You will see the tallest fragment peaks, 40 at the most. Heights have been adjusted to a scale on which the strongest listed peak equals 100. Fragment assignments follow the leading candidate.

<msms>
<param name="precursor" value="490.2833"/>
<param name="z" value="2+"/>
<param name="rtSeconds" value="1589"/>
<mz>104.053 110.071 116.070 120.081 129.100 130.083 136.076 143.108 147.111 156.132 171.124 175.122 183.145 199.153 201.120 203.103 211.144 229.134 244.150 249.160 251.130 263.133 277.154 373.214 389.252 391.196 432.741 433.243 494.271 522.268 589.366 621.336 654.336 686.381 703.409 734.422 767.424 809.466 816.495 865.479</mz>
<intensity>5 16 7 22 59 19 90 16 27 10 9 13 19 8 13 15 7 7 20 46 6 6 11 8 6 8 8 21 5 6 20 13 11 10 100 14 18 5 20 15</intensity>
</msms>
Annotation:
136.076,imm(Y)
147.111,y1
249.160,a2
277.154,b2
389.252,y3
391.196,b3
589.366,y5
686.381,y6-NH3
703.409,y6
816.495,y7
Potential peptides:
1. YLNSLKNK (0.45)
2. YLNVTLTR (0.40)
Measured neutral mass: 978.552 Da

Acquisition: The peptides come from proteins digested with trypsin.